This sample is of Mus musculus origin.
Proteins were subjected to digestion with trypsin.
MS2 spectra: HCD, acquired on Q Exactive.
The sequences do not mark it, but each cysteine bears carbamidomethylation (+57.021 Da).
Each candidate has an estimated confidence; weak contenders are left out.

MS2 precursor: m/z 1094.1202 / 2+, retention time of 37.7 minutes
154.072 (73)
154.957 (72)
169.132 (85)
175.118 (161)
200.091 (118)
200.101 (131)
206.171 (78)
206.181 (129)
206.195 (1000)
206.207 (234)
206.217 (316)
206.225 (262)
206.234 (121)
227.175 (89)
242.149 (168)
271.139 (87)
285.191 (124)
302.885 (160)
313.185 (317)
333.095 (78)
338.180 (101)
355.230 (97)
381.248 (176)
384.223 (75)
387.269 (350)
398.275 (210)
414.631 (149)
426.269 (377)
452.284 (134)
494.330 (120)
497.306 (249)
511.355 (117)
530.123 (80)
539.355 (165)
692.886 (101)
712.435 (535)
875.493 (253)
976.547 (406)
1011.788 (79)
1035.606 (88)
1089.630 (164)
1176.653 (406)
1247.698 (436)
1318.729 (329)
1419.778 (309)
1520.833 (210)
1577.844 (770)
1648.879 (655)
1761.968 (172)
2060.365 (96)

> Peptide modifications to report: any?
No reportable modification.

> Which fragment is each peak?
{"y1 +R": 175.12, "y3 +LV": 387.27, "y6 +PLD": 712.44, "y7 +Y": 875.49, "y8 +T": 976.55, "y9 +L": 1089.63, "y10 +S": 1176.65, "y11 +A": 1247.70, "y12 +A": 1318.73, "y13 +T": 1419.78, "y14 +T": 1520.83, "y15 +G": 1577.84, "y16 +A": 1648.88, "y17 +L": 1761.97, "b2 +LL": 227.18, "b4 +AG": 355.23, "b5 +A": 426.27, "b6 +L": 539.36, "a5": 398.28, "a6": 511.36, "int(AGA)": 200.10, "int(LAG)": 242.15, "int(LAGA)": 313.19}

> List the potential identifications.
LLAGALAGTTAASLTYPLDLVR, 99%

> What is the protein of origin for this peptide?
Mitochondrial coenzyme A transporter SLC25A42 (Slc25a42, Q8R0Y8), residues 135 to 156.